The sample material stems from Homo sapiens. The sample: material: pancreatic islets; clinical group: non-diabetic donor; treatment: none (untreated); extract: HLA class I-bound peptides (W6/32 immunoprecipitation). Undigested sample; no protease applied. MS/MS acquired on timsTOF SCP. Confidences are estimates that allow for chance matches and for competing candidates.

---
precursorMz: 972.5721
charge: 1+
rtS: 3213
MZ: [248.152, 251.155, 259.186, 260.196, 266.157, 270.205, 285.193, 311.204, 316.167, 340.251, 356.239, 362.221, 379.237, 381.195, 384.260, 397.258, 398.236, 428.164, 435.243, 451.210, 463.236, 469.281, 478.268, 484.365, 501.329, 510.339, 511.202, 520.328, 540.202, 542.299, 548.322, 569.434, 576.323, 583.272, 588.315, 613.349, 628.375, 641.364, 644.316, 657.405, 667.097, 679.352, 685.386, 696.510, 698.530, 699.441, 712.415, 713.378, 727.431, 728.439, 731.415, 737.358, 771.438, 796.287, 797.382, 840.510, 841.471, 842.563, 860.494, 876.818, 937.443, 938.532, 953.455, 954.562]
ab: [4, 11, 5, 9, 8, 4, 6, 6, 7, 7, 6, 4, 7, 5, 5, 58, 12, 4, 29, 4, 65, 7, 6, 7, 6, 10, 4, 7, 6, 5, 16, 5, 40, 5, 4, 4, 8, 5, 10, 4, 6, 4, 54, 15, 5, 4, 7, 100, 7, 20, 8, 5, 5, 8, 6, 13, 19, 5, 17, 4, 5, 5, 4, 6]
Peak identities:
260.196 → y2+
397.258 → y3+
510.339 → y4+
657.405 → y5+
728.439 → y6+
316.167 → b3+
463.236 → b4+
576.323 → b5+
713.378 → b6+
841.471 → b7+
435.243 → a4+
548.322 → a5+
685.386 → a6+
954.562 → p-H2O+
251.155 → internal IH
266.157 → internal HK
Sequence: PFAFIHKI
Match probability: 99%
Explained intensity: 60%
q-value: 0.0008
Neutral mass: 971.565 Da